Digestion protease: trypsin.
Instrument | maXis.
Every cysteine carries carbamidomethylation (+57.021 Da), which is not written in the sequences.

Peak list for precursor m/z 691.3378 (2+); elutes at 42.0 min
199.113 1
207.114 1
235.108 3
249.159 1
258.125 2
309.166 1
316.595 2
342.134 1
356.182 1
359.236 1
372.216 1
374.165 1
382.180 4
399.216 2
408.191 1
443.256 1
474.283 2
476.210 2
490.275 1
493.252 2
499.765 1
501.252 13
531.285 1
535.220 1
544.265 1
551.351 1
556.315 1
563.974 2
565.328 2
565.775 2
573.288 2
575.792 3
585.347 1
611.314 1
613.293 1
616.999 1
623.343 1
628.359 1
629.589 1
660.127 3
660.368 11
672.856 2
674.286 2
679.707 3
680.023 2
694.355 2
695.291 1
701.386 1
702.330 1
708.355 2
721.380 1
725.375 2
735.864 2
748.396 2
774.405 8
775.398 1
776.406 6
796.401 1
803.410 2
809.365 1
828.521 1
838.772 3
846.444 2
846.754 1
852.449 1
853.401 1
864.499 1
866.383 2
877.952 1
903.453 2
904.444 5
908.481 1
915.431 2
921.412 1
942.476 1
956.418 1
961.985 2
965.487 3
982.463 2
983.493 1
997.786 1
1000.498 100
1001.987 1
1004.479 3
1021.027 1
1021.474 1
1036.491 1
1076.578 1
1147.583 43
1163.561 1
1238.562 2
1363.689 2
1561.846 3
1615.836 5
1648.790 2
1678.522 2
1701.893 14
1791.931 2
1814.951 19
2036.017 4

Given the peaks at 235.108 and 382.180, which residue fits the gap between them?
Spacing 147.072 -> phenylalanine (F), residue mass 147.068.

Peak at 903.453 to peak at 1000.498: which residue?
The gap equals 97.045 and corresponds to proline (P), which has a residue mass of 97.053.

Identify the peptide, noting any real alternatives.
SFFPENWLWR
Posterior probability: 99%
Could also be: none found

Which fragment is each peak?
ion	m/z
y3	474.283
y4	660.368
y5	774.405
y6	903.453
y7	1000.498
y8	1147.583
b2	235.108
b3	382.180
b8	1021.474
y7-NH3	983.493
y8-NH3^2+	565.775
a2	207.114

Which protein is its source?
Complement C4-A (C4A, P0C0L4), residues 776 to 785 (shared; other genes: 1).

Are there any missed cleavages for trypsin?
No site was missed.

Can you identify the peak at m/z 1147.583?
The signal at m/z 1147.583 corresponds to y8, namely the last 8 residues (FPENWLWR), charge 1+.

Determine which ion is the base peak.
That peak, m/z 1000.498, is y7: the last 7 residues (PENWLWR), charge 1+.